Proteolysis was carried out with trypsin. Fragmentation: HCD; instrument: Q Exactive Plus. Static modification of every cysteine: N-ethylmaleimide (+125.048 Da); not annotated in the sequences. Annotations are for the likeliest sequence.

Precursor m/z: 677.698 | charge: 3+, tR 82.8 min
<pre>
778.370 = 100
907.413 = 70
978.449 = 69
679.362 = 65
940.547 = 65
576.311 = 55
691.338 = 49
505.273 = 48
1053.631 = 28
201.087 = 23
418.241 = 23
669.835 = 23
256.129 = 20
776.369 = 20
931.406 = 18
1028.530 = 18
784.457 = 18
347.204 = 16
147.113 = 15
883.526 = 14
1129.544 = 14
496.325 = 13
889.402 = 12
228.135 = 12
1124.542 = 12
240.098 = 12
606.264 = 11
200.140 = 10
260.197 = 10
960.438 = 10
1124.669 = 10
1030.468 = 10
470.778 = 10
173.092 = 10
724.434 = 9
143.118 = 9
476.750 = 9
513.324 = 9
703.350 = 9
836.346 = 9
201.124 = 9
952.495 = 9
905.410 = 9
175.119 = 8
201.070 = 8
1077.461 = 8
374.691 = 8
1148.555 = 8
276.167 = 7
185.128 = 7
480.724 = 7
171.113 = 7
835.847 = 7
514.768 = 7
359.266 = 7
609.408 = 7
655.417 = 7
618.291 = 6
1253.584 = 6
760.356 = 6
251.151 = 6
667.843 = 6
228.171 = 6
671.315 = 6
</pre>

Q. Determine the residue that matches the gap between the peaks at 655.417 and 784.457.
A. The distance between the peaks is 129.040, which fits the residue mass of glutamate (E), 129.043.

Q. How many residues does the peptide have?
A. A total of 20 residues.

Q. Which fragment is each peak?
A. 175.119 y(1)+ | 276.167 y(2)+ | 347.204 y(3)+ | 418.241 y(4)+ | 505.273 y(5)+ | 576.311 y(6)+ | 691.338 y(7)+ | 778.370 y(8)+ | 907.413 y(9)+ | 978.449 y(10)+ | 1148.555 y(12)+ | 228.171 b(2)+ | 655.417 b(6)+ | 784.457 b(7)+ | 883.526 b(8)+ | 940.547 b(9)+ | 470.778 b(9)++ | 1053.631 b(10)+ | 1124.669 b(11)+ | 760.356 y(8)-H2O+ | 889.402 y(9)-H2O+ | 960.438 y(10)-H2O+ | 480.724 y(10)-H2O++ | 143.118 int GI-CO | 171.113 int GI | 173.092 int AT | 185.128 int IA | 200.140 int VQ-CO | 201.087 int AE | 201.124 int SL | 228.135 int VQ

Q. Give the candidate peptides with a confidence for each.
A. {"VKVQSLEVGIAESDASAATR": "99%"}

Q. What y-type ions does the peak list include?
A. y1, y2, y3, y4, y5, y6, y7, y8, y9, y10 and y12.

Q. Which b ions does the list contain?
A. b2, b6, b7, b8, b9, b10 and b11.